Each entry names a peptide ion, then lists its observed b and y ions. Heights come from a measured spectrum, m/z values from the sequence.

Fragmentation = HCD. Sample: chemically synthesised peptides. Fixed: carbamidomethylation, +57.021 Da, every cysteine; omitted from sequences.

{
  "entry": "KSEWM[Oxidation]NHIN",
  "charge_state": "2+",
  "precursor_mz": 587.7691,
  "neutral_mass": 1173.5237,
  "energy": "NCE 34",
  "mz": [133.0608, 216.1343, 246.1448, 345.1768, 383.2037, 465.2003, 497.2467, 521.7424, 531.2562, 644.2820, 678.2916, 792.3345, 830.3614, 929.3934, 959.4040, 1042.4774, 1046.4360],
  "intensity": [375, 109, 234, 94, 172, 1000, 94, 250, 62, 94, 47, 141, 141, 547, 94, 78, 234],
  "assignment": ["y1", "b2", "y2", "b3", "y3", "b7(2+)", "y4", "b8(2+)", "b4", "y5", "b5", "b6", "y6", "b7", "y7", "b8", "y8"]
}

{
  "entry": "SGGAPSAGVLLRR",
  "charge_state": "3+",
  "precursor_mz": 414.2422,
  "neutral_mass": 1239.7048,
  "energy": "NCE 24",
  "mz": [145.0608, 175.1190, 202.0822, 273.1194, 392.7612, 436.2773, 484.8036, 520.3222, 548.8329, 577.3436],
  "intensity": [70, 20, 190, 60, 10, 50, 1000, 70, 400, 220],
  "assignment": ["b2", "y1", "b3", "b4", "y7(2+)", "y8(2+)", "y9(2+)", "y10(2+)", "y11(2+)", "y12(2+)"]
}

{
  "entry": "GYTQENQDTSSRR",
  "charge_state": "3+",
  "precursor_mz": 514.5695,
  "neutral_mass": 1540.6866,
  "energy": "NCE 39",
  "mz": [175.1190, 221.0921, 253.1457, 303.6695, 322.1397, 331.2201, 361.1830, 418.2521, 425.2123, 482.2338, 505.2841, 546.7551, 606.3318, 610.7844, 661.3082, 721.3588, 963.4603, 1092.5028],
  "intensity": [520, 290, 40, 910, 70, 20, 120, 30, 140, 600, 60, 780, 260, 430, 1000, 50, 20, 20],
  "assignment": ["y1", "b2", "y4(2+)", "y5(2+)", "b3", "y2", "y6(2+)", "y3", "y7(2+)", "y8(2+)", "y4", "y9(2+)", "y5", "y10(2+)", "y11(2+)", "y6", "y8", "y9"]
}

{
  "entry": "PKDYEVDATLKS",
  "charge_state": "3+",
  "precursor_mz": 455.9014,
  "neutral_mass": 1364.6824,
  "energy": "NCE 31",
  "mz": [106.0499, 224.6419, 226.1550, 234.1448, 252.6263, 260.1605, 317.1476, 341.1819, 347.2289, 366.6818, 424.1953, 448.2766, 459.7138, 504.2453, 510.2376, 519.3137, 566.7797, 633.2878, 634.3406, 634.8221, 732.3563, 733.4091, 847.3832, 918.4203, 1019.4680, 1132.5521],
  "intensity": [230, 60, 250, 930, 20, 40, 250, 290, 410, 260, 300, 630, 30, 130, 20, 600, 100, 840, 1000, 30, 170, 170, 100, 50, 50, 10],
  "assignment": ["y1", "y4(2+)", "b2", "y2", "b4(2+)", "y5(2+)", "b5(2+)", "b3", "y3", "b6(2+)", "b7(2+)", "y4", "b8(2+)", "b4", "b9(2+)", "y5", "b10(2+)", "b5", "y6", "y11(2+)", "b6", "y7", "b7", "b8", "b9", "b10"]
}

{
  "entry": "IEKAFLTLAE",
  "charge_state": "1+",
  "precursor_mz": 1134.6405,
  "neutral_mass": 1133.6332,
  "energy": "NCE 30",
  "mz": [243.1339, 371.2289, 442.2660, 589.3344, 702.4185, 803.4662, 892.5139, 916.5502, 987.5873],
  "intensity": [120, 290, 930, 900, 1000, 730, 240, 720, 410],
  "assignment": ["b2", "b3", "b4", "b5", "b6", "b7", "y8", "b8", "b9"]
}

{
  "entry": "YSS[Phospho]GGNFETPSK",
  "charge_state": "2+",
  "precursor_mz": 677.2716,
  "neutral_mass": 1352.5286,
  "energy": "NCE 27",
  "mz": [147.1128, 234.1448, 251.1026, 331.1976, 411.7032, 418.1010, 432.2453, 561.2878, 595.7399, 646.1868, 708.3563, 793.2552, 822.3992, 879.4207, 922.2979, 936.4421, 1023.3455, 1103.4406, 1190.4725],
  "intensity": [100, 100, 290, 1000, 40, 100, 480, 250, 30, 40, 280, 30, 320, 150, 20, 270, 40, 320, 120],
  "assignment": ["y1", "y2", "b2", "y3", "y7(2+)", "b3", "y4", "y5", "y11(2+)", "b6", "y6", "b7", "y7", "y8", "b8", "y9", "b9", "y10", "y11"]
}

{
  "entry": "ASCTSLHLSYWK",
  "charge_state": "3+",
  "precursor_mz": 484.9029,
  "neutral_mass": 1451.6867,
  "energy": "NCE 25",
  "mz": [147.1128, 159.0764, 333.1921, 417.2189, 473.7609, 479.2266, 496.2554, 517.2769, 567.8007, 583.2875, 647.8161, 691.3321, 696.3715, 833.4304, 946.5145, 1033.5465, 1134.5942],
  "intensity": [100, 210, 60, 80, 50, 100, 40, 160, 500, 110, 1000, 590, 140, 140, 30, 80, 50],
  "assignment": ["y1", "b2", "y2", "y6(2+)", "y7(2+)", "b9(2+)", "y3", "y8(2+)", "y9(2+)", "y4", "y10(2+)", "y11(2+)", "y5", "y6", "y7", "y8", "y9"]
}

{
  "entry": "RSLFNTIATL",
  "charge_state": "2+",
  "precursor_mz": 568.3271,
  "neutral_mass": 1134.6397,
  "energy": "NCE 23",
  "mz": [132.1019, 233.1496, 244.1404, 304.1867, 357.2245, 360.1954, 416.7374, 452.2560, 502.7798, 504.2929, 618.3358, 719.3835, 832.4676, 903.5047, 1004.5524],
  "intensity": [120, 730, 20, 180, 20, 130, 340, 480, 480, 40, 60, 360, 670, 1000, 190],
  "assignment": ["y1", "y2", "b2", "y3", "b3", "b6(2+)", "b7(2+)", "b8(2+)", "b9(2+)", "b4", "b5", "b6", "b7", "b8", "b9"]
}

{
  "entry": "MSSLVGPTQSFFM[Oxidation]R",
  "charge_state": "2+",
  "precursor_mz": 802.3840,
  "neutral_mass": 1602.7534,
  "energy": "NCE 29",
  "mz": [175.1190, 219.0798, 306.1118, 322.1544, 419.1959, 469.2228, 515.2448, 518.2643, 543.7555, 575.2858, 593.2897, 616.2912, 649.8317, 703.3232, 831.3818, 932.4294, 1029.4822, 1086.5037, 1185.5721, 1298.6561, 1385.6882],
  "intensity": [30, 80, 140, 20, 160, 40, 100, 60, 100, 20, 60, 40, 10, 90, 50, 30, 350, 1000, 240, 20, 20],
  "assignment": ["y1", "b2", "b3", "y2", "b4", "y3", "y8(2+)", "b5", "y9(2+)", "b6", "y10(2+)", "y4", "y11(2+)", "y5", "y6", "y7", "y8", "y9", "y10", "y11", "y12"]
}

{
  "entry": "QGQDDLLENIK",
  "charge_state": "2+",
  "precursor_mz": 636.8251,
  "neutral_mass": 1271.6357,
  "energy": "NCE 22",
  "mz": [147.1128, 186.0873, 260.1969, 314.1459, 374.2398, 429.1729, 503.2824, 544.1998, 544.2852, 572.7958, 616.3665, 657.2839, 729.4505, 770.3679, 844.4775, 899.4105, 959.5044, 1087.5630, 1126.5375, 1144.5845],
  "intensity": [375, 167, 208, 125, 500, 83, 917, 83, 208, 42, 1000, 42, 542, 42, 375, 42, 500, 125, 42, 125],
  "assignment": ["y1", "b2", "y2", "b3", "y3", "b4", "y4", "b5", "y9(2+)", "y10(2+)", "y5", "b6", "y6", "b7", "y7", "b8", "y8", "y9", "b10", "y10"]
}

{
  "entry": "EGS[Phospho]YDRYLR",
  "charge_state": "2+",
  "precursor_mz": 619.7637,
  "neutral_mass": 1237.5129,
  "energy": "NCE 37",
  "mz": [175.1190, 288.2030, 304.1874, 361.7008, 443.2325, 451.2664, 607.3674],
  "intensity": [960, 190, 1000, 90, 260, 400, 50],
  "assignment": ["y1", "y2", "y4(2+)", "y5(2+)", "y6(2+)", "y3", "y4"]
}

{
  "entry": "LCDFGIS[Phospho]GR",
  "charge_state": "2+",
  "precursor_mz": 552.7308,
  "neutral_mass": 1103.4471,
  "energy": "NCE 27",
  "mz": [175.1190, 232.1404, 274.1220, 389.1489, 399.1388, 496.1888, 512.2228, 536.2173, 569.2443, 593.2388, 706.3229, 716.3127, 831.3397, 991.3703],
  "intensity": [70, 170, 990, 530, 200, 380, 30, 60, 430, 70, 20, 390, 1000, 190],
  "assignment": ["y1", "y2", "b2", "b3", "y3", "y8(2+)", "y4", "b4", "y5", "b5", "b6", "y6", "y7", "y8"]
}